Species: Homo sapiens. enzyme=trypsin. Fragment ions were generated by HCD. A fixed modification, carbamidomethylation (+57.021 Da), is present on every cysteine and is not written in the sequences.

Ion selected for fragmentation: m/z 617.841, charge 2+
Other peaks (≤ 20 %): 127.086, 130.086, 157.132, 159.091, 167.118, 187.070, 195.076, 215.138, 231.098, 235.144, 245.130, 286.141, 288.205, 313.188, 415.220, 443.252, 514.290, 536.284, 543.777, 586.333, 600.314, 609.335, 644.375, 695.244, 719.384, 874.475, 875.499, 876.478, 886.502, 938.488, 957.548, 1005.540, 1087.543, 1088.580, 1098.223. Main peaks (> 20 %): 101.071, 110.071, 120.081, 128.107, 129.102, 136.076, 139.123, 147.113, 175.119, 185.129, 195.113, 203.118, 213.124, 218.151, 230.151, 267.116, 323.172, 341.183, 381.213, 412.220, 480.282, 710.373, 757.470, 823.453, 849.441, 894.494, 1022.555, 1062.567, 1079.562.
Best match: (ac)-LGQALTEVYAK
Confidence in the match: 99%
Modifications: acetylation on the N-terminus
Backbone bonds with an ion: 8 of 10
Precursor neutral mass: 1233.667 Da
Residues whose order the peaks leave open: L1-G2, T6-E7
Peak annotations: 894.49: y8 | 128.11: a1 | 195.11: b2-H2O | 710.37: y6 | 341.18: b3 | 381.21: y3 | 823.45: y7 | 147.11: y1 | 412.22: b4 | 1022.56: y9 | 213.12: b2 | 129.10: y1-H2O | 136.08: imm Y | 218.15: y2 | 323.17: b3-H2O | 101.07: imm Q | 185.13: a2 | 480.28: y4 | 313.19: a3 | 130.09: y1-NH3 | 231.10: int TE | 415.22: int ALTE | 215.14: int LT | 876.48: y8-H2O | 443.25: int LTEV